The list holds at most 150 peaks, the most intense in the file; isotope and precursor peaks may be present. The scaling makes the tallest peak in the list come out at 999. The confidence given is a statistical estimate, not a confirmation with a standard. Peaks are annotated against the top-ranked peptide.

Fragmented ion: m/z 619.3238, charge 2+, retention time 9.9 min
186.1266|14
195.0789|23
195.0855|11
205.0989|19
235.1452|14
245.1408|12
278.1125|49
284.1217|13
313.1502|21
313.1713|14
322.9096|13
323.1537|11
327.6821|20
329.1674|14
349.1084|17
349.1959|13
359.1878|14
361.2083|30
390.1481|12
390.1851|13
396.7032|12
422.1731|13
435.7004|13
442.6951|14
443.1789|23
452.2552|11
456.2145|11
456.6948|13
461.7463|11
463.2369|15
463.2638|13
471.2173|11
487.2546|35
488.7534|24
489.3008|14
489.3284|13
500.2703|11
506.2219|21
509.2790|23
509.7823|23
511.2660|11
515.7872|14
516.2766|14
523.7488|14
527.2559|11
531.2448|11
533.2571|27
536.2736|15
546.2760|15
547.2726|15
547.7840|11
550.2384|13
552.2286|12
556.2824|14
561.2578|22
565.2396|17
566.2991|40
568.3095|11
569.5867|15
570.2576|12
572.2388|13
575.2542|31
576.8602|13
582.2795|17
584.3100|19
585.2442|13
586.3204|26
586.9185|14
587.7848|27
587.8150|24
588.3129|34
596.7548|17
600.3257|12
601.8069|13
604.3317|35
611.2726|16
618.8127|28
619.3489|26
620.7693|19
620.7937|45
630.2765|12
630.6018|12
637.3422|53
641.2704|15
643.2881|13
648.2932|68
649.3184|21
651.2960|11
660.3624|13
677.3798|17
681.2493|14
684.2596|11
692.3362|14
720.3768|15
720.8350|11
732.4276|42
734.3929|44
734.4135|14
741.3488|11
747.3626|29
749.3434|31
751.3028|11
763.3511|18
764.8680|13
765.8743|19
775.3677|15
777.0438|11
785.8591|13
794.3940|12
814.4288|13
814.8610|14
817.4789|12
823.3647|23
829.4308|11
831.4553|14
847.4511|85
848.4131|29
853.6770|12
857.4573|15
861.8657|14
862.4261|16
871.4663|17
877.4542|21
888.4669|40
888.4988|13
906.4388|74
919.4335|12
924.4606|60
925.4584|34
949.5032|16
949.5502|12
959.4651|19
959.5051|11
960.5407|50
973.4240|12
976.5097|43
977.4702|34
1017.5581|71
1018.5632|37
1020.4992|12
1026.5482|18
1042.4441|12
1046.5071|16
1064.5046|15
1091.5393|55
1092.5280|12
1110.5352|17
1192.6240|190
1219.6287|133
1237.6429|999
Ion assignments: 361.2083 y3 +VDK, 489.3008 y4 +K, 604.3317 y5 +D, 732.4276 y6 +K, 847.4511 y7 +D, 960.5407 y8 +I, 1017.5581 y9 +G, 509.2790 y9^2, 278.1125 b2 +(+57.02)-YG, 506.2219 b4 +ID, 749.3434 b6 +KD, 877.4542 b7 +K, 976.5097 b8 +V, 488.7534 b8^2, 1091.5393 b9 +D, 546.2760 b9^2, 586.3204 y5-H2O, 829.4308 y7-H2O, 500.2703 y9-H2O^2, 959.4651 b8-NH3, 1237.6429 p, 509.7823 y9^2 M+1, 1018.5632 y9 M+1
ID: (+57.02)-YGIDKDKVDK
Confidence: strong, 85%
Alternative assignments: n/a
Precursor mass error: -1.6 ppm
Share of listed intensity explained: 40%
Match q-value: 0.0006
From protein: Src substrate cortactin (Cttn, Q60598)
Organism: Mus musculus
Order not fixed by the main ion series: none

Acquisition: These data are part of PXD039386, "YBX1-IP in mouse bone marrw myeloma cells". The sample analysed here came from Mus musculus. Conditions of this sample: material: bone marrow myeloma cells; treatment: immunoprecipitation with anti-YBX1 antibody; extract: YBX1 immunoprecipitate, in-gel trypsin digest. The proteins were cleaved with trypsin. Which instrument and fragmentation? Q Exactive HF and CID.